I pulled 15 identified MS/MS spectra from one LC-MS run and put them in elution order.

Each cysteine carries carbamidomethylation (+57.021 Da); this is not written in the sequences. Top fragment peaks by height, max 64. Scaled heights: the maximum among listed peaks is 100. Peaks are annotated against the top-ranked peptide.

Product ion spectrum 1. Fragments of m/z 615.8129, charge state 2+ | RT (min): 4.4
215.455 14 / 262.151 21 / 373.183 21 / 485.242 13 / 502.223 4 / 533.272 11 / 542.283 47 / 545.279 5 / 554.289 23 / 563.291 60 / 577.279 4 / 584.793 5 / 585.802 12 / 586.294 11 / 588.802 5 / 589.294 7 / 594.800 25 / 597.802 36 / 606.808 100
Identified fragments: 262.151 = y2, 373.183 = b3, 485.242 = b8++, 502.223 = b4, 554.289 = b9-H2O++, 563.291 = b9++, 606.808 = prec-H2O++
Top candidate: RTDEVRPDRS [0.90]

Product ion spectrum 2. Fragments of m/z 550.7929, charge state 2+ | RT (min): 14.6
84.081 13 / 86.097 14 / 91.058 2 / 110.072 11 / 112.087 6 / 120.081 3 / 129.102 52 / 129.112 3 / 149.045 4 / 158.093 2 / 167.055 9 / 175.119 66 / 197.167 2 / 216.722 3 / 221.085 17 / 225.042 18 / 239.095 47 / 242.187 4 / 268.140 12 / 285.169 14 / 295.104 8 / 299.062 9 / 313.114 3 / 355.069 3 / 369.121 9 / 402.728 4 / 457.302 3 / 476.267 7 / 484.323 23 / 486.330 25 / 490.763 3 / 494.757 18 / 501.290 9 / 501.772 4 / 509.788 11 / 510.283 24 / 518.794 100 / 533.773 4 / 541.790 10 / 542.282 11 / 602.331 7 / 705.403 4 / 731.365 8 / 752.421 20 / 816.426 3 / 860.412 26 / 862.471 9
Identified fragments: 86.097 = imm(L/I), 110.072 = imm(H), 112.087 = imm(R-NH3), 120.081 = imm(F), 129.112 = imm(R), 158.093 = y1-NH3, 175.119 = y1, 268.140 = b2-NH3, 285.169 = b2, 518.794 = prec-CH4SO++, 541.790 = prec-H2O++, 542.282 = prec-NH3++, 752.421 = y6-CH4SO, 816.426 = y6, 862.471 = b7-CH4SO
Top candidate: QRPFM[Oxidation]IHR [0.85]

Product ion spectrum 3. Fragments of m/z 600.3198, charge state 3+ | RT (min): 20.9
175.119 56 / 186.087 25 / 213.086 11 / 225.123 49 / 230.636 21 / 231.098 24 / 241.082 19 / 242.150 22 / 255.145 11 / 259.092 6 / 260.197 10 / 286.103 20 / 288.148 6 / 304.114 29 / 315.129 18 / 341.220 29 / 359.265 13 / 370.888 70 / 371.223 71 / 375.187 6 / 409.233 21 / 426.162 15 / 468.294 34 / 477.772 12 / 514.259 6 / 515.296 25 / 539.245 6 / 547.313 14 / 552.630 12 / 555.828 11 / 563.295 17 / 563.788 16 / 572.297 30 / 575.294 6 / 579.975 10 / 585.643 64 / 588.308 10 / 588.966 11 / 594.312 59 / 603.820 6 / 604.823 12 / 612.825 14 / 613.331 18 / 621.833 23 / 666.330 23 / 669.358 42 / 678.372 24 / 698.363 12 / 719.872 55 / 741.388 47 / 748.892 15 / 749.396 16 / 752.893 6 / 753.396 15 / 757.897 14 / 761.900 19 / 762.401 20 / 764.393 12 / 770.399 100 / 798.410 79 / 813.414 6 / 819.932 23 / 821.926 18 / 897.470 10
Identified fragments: 175.119 = y1, 225.123 = b2-H2O, 255.145 = y2-NH3, 468.294 = y4, 477.772 = y9++, 547.313 = y10-NH3++, 552.630 = y15+++, 555.828 = y10++, 594.312 = prec-H2O+++, 604.823 = y11-NH3++, 613.331 = y11++, 666.330 = b12++, 669.358 = y12-NH3++, 719.872 = y13-NH3++, 764.393 = b14++, 770.399 = y14-NH3++, 819.932 = y15-NH3++
Top candidate: [Acetyl]-TVTTEDRTTGARPVPR [0.90]

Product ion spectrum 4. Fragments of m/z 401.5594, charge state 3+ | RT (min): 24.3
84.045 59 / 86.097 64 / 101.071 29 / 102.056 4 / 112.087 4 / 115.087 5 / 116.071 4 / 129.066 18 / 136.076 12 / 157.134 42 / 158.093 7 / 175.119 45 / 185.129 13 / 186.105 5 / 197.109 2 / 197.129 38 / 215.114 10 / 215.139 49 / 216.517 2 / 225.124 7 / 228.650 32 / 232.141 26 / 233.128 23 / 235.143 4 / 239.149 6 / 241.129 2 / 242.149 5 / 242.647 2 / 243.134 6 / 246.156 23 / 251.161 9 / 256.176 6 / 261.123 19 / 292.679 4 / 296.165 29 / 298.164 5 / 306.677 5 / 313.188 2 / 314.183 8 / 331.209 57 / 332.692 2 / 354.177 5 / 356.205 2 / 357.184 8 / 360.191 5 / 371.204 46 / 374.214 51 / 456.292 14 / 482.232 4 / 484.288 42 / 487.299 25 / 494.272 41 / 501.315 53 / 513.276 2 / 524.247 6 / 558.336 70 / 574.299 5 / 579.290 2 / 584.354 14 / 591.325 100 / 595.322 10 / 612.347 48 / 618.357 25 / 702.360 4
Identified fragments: 84.045 = imm(Q-NH3), 86.097 = imm(L/I), 101.071 = imm(Q), 112.087 = imm(R-NH3), 136.076 = imm(Y), 158.093 = y1-NH3, 175.119 = y1, 186.105 = b3++, 215.114 = y2-NH3, 232.141 = y2, 233.128 = internal-PY-CO, 239.149 = b2-NH3, 242.149 = internal-LQ, 242.647 = b4++, 256.176 = b2, 261.123 = internal-PY, 296.165 = y5++, 298.164 = b5-NH3++, 306.677 = b5++, 314.183 = y3-NH3, 331.209 = y3, 354.177 = b3-NH3, 360.191 = internal-PYV, 371.204 = b3, 456.292 = a4, 484.288 = b4, 494.272 = y4, 513.276 = internal-RDLQ, 574.299 = y5-NH3, 584.354 = a5, 591.325 = y5, 595.322 = b5-NH3, 612.347 = b5, 702.360 = y6-NH3
Top candidate: VRDLQPYVGR [0.99]

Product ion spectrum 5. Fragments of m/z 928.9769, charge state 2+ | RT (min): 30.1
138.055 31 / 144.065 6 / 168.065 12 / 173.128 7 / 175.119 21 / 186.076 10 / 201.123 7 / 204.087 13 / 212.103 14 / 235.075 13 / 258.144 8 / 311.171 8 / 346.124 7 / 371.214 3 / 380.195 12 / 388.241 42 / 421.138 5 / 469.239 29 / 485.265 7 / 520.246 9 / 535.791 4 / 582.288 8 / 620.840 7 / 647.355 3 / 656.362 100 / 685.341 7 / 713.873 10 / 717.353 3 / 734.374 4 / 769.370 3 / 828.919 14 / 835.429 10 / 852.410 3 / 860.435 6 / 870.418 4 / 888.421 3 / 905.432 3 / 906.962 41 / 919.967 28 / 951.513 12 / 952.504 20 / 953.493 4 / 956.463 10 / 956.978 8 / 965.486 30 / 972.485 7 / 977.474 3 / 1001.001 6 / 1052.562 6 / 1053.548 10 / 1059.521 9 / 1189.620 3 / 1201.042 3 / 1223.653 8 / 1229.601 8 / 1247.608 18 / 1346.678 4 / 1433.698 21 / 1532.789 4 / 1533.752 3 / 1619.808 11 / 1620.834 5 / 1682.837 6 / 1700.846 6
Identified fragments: 173.128 = a2, 175.119 = y1, 201.123 = b2, 346.124 = internal-TED, 371.214 = y3-NH3, 388.241 = y3, 485.265 = y10++, 535.791 = y11++, 620.840 = y13++, 647.355 = y14-H2O++, 656.362 = y14++, 685.341 = y7-NH3, 713.873 = y15++, 769.370 = b8-H2O, 828.919 = y17++, 860.435 = a9, 870.418 = b9-H2O, 888.421 = b9, 919.967 = prec-H2O++, 951.513 = y10-H2O, 952.504 = y10-NH3, 1052.562 = y11-H2O, 1053.548 = y11-NH3, 1223.653 = y13-NH3, 1682.837 = b18
Top candidate: TVTEDAGLTPVAGAADGRR [0.90]

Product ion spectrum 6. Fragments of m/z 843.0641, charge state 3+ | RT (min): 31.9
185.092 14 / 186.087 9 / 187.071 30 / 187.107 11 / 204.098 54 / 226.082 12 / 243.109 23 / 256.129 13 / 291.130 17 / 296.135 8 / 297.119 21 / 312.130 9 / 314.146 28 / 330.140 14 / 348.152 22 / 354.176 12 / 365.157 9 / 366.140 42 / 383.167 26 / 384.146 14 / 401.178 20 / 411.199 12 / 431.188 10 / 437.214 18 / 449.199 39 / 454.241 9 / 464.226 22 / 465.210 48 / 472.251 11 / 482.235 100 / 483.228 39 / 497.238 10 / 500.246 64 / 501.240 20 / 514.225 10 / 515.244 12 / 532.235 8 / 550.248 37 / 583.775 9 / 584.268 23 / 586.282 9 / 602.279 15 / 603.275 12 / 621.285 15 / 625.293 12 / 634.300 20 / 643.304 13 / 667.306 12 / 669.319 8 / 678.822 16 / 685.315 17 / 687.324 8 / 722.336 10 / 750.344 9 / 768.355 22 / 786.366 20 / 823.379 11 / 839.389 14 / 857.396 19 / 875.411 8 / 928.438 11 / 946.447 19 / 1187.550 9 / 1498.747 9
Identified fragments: 185.092 = internal-PS, 186.087 = y2-H2O, 187.071 = y2-NH3, 187.107 = internal-SV, 204.098 = y2, 226.082 = b2-NH3, 243.109 = b2, 291.130 = y3, 296.135 = b3-H2O, 297.119 = b3-NH3, 314.146 = b3, 330.140 = y4-H2O, 348.152 = y4, 383.167 = b4-H2O, 401.178 = b4, 431.188 = y5-H2O, 449.199 = y5, 472.251 = a5, 482.235 = b5-H2O, 500.246 = b5, 532.235 = y6-H2O, 550.248 = y6, 603.275 = y7-H2O, 621.285 = y7, 667.306 = b7-NH3, 722.336 = y8, 768.355 = b8-NH3, 823.379 = y9
Top candidate: QNASVPSTSAGTTTAASTATTATTGSGQ [0.90]

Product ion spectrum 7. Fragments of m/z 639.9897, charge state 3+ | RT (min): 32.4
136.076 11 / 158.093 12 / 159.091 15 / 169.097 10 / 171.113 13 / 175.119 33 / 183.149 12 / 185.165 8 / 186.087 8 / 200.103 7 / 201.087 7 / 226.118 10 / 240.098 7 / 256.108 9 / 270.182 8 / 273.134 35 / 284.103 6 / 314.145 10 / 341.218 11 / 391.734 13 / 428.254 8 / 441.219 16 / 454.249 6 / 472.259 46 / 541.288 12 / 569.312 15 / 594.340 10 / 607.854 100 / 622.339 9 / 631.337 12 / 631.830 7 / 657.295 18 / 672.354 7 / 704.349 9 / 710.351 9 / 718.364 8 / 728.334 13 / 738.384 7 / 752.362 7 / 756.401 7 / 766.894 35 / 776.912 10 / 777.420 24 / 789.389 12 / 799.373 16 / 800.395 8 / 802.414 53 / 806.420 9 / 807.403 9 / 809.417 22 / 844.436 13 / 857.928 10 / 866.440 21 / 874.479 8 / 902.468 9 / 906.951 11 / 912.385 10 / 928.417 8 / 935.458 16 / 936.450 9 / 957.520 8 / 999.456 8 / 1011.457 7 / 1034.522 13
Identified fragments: 158.093 = y1-NH3, 159.091 = imm(W), 175.119 = y1, 273.134 = a2, 284.103 = b2-NH3, 672.354 = y12-CH4SO++, 704.349 = y12++, 752.362 = y13-NH3++, 777.420 = y14-CH4SO++, 799.373 = b14-H2O++, 809.417 = y14++, 844.436 = y7, 902.468 = y15++, 957.520 = y8
Top candidate: NWPLTM[Oxidation]TTLSTHDTKR [0.85]; else NAQAGGETSRAPSAPSLFR picked at isotope +1 [0.10]
The fragments do not clearly separate these candidates.
Another precursor seems to contribute: EQELHVALAEAATDHER (3+), giving 441.219 = y3, 657.295 = y5, 728.334 = y6, 807.403 = b7, 928.417 = y8, 999.456 = y9

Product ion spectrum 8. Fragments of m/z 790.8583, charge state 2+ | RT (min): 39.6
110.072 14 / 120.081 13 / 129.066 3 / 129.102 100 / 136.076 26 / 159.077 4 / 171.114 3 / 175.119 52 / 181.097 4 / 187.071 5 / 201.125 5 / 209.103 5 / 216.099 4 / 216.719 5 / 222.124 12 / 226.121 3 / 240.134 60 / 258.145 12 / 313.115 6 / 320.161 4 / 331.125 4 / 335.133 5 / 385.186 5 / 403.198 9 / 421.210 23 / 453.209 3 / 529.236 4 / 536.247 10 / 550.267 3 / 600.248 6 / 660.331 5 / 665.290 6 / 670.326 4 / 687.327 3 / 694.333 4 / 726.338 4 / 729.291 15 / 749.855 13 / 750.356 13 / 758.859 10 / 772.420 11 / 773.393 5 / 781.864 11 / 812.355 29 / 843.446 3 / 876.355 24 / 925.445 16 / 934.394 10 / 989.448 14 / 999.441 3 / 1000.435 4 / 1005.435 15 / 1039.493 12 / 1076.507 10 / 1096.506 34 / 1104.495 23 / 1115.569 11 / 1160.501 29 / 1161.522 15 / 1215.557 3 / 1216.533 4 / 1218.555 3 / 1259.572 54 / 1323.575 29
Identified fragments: 120.081 = imm(F), 136.076 = imm(Y), 175.119 = y1, 240.134 = b2-H2O, 258.145 = b2, 403.198 = b3-H2O, 421.210 = b3, 453.209 = y3, 536.247 = y4-CH4SO, 600.248 = y4, 665.290 = y5-CH4SO, 726.338 = y11++, 729.291 = y5, 758.859 = prec-CH4SO++, 781.864 = prec-H2O++, 812.355 = y6-CH4SO, 876.355 = y6, 925.445 = y7-CH4SO, 989.448 = y7, 1039.493 = y8-CH4SO, 1096.506 = y9-CH4SO, 1160.501 = y9, 1259.572 = y10-CH4SO, 1323.575 = y10
Top candidate: EKYGNLFEM[Oxidation]YDR [0.99]

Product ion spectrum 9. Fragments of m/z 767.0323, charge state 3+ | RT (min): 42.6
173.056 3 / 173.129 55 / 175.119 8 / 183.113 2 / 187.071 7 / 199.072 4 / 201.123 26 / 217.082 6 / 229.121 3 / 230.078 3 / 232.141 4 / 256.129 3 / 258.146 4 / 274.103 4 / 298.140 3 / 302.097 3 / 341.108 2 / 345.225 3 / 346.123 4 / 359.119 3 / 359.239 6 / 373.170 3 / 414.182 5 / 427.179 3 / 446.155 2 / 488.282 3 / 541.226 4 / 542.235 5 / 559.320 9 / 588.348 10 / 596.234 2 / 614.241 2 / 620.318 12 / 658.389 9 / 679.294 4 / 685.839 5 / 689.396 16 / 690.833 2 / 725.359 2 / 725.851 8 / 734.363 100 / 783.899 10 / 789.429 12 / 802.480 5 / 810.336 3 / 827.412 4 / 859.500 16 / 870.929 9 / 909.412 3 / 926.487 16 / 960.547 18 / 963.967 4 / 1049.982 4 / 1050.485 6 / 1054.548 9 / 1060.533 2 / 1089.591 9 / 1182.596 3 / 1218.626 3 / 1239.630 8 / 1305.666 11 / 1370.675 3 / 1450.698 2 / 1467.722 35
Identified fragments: 173.056 = internal-GD, 173.129 = a2, 175.119 = y1, 183.113 = b2-H2O, 187.071 = internal-GE, 199.072 = internal-ES-H2O, 201.123 = b2, 217.082 = internal-ES, 230.078 = internal-GDG, 258.146 = b3, 274.103 = internal-GES, 302.097 = internal-DGE, 359.119 = internal-GDGE, 359.239 = y3, 373.170 = b4, 414.182 = internal-PMGQ, 488.282 = y4, 541.226 = b6-H2O, 542.235 = internal-PMGQQ, 559.320 = y5, 620.318 = y11++, 658.389 = y6, 679.294 = internal-PMGQQH, 685.839 = y12++, 725.359 = y13-H2O++, 725.851 = y13-NH3++, 734.363 = y13++, 783.899 = y14++, 789.429 = y7, 827.412 = y15++, 870.929 = y16++, 926.487 = y8, 963.967 = y18++, 1049.982 = y20++, 1050.485 = y20++ M+1, 1054.548 = y9, 1182.596 = y10, 1239.630 = y11, 1370.675 = y12, 1450.698 = y13-NH3, 1467.722 = y13
Top candidate: SLGDGESSVPMGQQHMVAEALR [0.99]

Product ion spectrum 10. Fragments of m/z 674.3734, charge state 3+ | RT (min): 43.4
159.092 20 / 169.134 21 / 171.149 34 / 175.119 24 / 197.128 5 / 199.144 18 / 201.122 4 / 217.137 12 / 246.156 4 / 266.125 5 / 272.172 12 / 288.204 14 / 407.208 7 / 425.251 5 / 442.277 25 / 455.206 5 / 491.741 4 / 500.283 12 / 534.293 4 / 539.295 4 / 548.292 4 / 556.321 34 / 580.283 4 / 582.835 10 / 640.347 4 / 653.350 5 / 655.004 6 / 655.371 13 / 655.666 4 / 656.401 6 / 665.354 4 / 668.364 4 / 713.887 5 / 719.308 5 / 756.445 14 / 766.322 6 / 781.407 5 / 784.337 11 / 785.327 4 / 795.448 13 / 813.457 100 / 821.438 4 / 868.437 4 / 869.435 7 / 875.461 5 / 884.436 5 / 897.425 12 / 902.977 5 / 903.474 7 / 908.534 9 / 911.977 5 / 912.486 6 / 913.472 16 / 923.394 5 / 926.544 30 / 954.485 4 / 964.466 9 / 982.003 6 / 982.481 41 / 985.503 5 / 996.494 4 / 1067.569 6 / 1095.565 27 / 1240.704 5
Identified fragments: 169.134 = internal-PV-CO, 171.149 = a2, 175.119 = y1, 197.128 = internal-PV, 199.144 = b2, 201.122 = internal-TV, 246.156 = y2, 266.125 = internal-HQ, 425.251 = y4-NH3, 442.277 = y4, 455.206 = internal-SMVH, 491.741 = b9++, 539.295 = y5-NH3, 548.292 = b10++, 556.321 = y5, 653.350 = b6, 668.364 = prec-H2O+++, 756.445 = y7, 781.407 = b7, 795.448 = y8-H2O, 813.457 = y8, 868.437 = b8, 902.977 = y17-H2O++, 903.474 = y17-NH3++, 908.534 = y9-H2O, 911.977 = y17++, 912.486 = y17++ M+1, 926.544 = y9, 954.485 = a9, 964.466 = b9-H2O, 982.481 = b9, 1067.569 = a10, 1095.565 = b10, 1240.704 = y12
Top candidate: VVSMVHQSNILGTVNPVAR [0.99]

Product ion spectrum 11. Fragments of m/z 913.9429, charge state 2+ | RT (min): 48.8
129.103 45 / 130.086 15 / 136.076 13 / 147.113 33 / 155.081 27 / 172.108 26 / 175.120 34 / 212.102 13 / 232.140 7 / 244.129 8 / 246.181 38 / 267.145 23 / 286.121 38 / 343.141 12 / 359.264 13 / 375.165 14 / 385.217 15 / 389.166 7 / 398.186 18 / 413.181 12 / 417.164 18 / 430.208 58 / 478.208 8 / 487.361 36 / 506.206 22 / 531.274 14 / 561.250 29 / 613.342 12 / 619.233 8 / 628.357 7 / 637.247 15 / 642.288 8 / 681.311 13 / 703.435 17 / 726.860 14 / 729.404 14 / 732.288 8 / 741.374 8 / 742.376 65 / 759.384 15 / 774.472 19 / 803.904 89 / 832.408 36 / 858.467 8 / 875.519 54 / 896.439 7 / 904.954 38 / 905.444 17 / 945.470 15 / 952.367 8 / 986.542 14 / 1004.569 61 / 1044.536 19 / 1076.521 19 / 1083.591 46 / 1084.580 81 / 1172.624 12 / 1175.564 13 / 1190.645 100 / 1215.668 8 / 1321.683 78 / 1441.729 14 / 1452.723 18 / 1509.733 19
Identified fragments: 129.103 = y1-H2O, 130.086 = y1-NH3, 136.076 = imm(Y), 147.113 = y1, 155.081 = internal-GP, 212.102 = internal-GPG, 244.129 = internal-DK, 246.181 = y2, 286.121 = internal-PGM, 343.141 = internal-GPGM, 359.264 = y3, 375.165 = b4, 389.166 = internal-TATD, 417.164 = internal-PGMM, 478.208 = a5, 487.361 = y4, 506.206 = b5, 619.233 = b6-H2O, 637.247 = b6, 703.435 = y6, 726.860 = y12++, 732.288 = internal-PGMMWE, 774.472 = y7, 803.904 = y14++, 832.408 = y15++, 875.519 = y8, 952.367 = b8, 986.542 = y9-H2O, 1004.569 = y9, 1172.624 = y10-H2O, 1190.645 = y10, 1321.683 = y11, 1452.723 = y12, 1509.733 = y13
Top candidate: YGPGMMWETATDKIVK [0.99]

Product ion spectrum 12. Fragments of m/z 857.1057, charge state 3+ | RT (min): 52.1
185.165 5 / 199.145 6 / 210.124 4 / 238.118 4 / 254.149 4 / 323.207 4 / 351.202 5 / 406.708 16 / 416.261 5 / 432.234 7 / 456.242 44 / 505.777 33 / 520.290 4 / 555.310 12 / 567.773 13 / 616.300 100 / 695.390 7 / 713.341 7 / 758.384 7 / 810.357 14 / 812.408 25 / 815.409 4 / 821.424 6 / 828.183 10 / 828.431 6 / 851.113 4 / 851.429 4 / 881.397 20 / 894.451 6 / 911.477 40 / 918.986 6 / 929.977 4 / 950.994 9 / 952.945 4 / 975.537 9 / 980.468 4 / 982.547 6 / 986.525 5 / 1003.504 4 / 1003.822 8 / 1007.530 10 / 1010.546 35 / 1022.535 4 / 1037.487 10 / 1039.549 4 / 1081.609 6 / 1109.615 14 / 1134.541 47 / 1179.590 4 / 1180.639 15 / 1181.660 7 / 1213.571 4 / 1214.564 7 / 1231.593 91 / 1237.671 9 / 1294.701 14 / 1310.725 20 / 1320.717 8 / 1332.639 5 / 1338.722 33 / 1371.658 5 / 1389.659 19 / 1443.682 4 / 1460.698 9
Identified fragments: 199.145 = internal-VV, 254.149 = internal-PGV, 351.202 = internal-PPGV, 406.708 = b7++, 456.242 = b8++, 505.777 = b9++, 555.310 = b10++, 567.773 = y11++, 616.300 = y12++, 713.341 = b6, 810.357 = y7, 812.408 = b7, 851.429 = prec-NH3+++, 881.397 = y8, 894.451 = b8-NH3, 911.477 = b8, 980.468 = y9, 982.547 = a9, 1010.546 = b9, 1037.487 = y10, 1109.615 = b10, 1134.541 = y11, 1213.571 = y12-H2O, 1214.564 = y12-NH3, 1231.593 = y12, 1237.671 = b12, 1310.725 = a13, 1320.717 = b13-H2O, 1332.639 = y13, 1338.722 = b13, 1371.658 = y14-H2O, 1389.659 = y14, 1443.682 = y15-NH3, 1460.698 = y15
Top candidate: CRPGELVVVVAGTPPGVAGMTNTMR [0.99]

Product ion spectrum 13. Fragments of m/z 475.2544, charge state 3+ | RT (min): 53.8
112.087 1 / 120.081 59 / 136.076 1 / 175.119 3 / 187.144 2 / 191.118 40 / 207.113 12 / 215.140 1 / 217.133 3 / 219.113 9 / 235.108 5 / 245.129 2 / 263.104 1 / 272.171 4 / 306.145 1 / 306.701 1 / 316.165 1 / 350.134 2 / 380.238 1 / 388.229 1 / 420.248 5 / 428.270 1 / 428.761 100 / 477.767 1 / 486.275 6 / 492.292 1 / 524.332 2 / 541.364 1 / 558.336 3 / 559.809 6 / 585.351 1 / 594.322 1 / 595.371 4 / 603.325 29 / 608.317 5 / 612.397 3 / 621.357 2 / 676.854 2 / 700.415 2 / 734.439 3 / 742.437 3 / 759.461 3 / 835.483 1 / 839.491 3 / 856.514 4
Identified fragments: 112.087 = imm(R-NH3), 120.081 = imm(F), 175.119 = y1, 191.118 = a2, 207.113 = internal-FS-CO, 217.133 = internal-PF-CO, 219.113 = b2, 235.108 = internal-FS, 245.129 = internal-PF, 263.104 = internal-FD, 272.171 = y2, 306.145 = b3, 306.701 = y5++, 316.165 = internal-PFA, 350.134 = internal-SFD, 380.238 = y6++, 420.248 = y7-NH3++, 428.270 = y3, 428.761 = y7++, 477.767 = y8-NH3++, 486.275 = y8++, 524.332 = y4-NH3, 559.809 = y9++, 585.351 = internal-PFAIR, 594.322 = y10-H2O++, 595.371 = y5-NH3, 603.325 = y10++, 612.397 = y5, 676.854 = y11++, 742.437 = y6-NH3, 759.461 = y6, 839.491 = y7-NH3, 856.514 = y7
Top candidate: AFSFDPFAIRPR [0.99]

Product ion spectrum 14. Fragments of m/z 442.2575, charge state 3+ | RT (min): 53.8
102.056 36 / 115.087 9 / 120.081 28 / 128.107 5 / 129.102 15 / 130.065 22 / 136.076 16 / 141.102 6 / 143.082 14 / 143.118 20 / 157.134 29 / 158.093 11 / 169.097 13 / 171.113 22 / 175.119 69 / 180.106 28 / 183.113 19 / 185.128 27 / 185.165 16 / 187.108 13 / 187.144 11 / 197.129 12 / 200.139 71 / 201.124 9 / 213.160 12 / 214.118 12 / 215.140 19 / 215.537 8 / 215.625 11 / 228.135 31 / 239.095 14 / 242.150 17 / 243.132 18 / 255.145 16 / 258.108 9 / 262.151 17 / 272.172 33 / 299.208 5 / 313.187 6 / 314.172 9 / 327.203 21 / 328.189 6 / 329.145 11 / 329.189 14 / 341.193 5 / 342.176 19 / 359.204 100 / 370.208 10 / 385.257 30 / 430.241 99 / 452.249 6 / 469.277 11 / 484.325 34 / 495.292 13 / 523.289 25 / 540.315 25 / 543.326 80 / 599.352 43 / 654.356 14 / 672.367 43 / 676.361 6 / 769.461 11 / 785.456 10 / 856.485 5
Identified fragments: 102.056 = imm(E), 115.087 = internal-AA-CO, 141.102 = internal-AP-CO, 143.082 = internal-AA, 143.118 = internal-VA-CO, 158.093 = y1-NH3, 169.097 = internal-AP, 171.113 = internal-VA, 175.119 = y1, 180.106 = y3++, 185.165 = internal-LV-CO, 200.139 = a2, 213.160 = internal-LV, 214.118 = internal-AAA, 215.140 = internal-LE-CO, 215.625 = y4++, 228.135 = b2, 242.150 = internal-VAA, 243.132 = internal-LE, 262.151 = y2, 299.208 = a3, 313.187 = internal-VAAA, 327.203 = b3, 341.193 = y3-H2O, 342.176 = y3-NH3, 359.204 = y3, 430.241 = y4, 452.249 = b5-NH3, 469.277 = b5, 523.289 = b6-NH3, 540.315 = b6, 543.326 = y5, 654.356 = y6-H2O, 672.367 = y6, 785.456 = y7, 856.485 = y8
Top candidate: NLVAAALEIAPSR [0.99]
Another precursor seems to contribute: LAEQLGLDVLPR (3+), giving 185.128 = b2, 272.172 = y2, 314.172 = b3, 385.257 = y3, 484.325 = y4, 599.352 = y5, 769.461 = y7

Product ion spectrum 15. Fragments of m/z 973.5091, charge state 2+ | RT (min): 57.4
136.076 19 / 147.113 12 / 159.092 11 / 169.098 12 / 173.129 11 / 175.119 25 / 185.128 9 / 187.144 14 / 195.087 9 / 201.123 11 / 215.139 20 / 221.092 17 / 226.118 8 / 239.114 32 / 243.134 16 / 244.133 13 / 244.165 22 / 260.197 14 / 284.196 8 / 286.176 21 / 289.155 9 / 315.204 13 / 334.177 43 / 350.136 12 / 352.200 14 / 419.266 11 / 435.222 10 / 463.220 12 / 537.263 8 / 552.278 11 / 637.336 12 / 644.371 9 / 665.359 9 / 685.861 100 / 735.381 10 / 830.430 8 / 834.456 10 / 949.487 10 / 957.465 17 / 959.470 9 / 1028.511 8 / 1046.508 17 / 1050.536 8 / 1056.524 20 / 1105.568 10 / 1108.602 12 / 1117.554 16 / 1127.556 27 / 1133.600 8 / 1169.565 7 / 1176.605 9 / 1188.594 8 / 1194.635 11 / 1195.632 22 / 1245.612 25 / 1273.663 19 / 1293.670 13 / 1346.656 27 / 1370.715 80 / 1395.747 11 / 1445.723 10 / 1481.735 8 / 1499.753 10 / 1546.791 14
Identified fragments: 175.119 = y1, 187.144 = a2, 215.139 = b2, 286.176 = b3, 644.371 = y6, 830.430 = y8, 959.470 = y9, 1028.511 = y10-H2O, 1046.508 = y10, 1117.554 = y11, 1188.594 = y12, 1245.612 = y13, 1346.656 = y14, 1445.723 = y15, 1546.791 = y16
Top candidate: TIAITVTGAASEADALEVGR picked at isotope +1 [0.90]

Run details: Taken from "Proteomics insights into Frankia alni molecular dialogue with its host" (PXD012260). The sample analysed here came from Frankia alni ACN14a. Recorded for this sample: strain: ACN14a. Digestion enzyme: trypsin. The mass spectrometer was Q Exactive.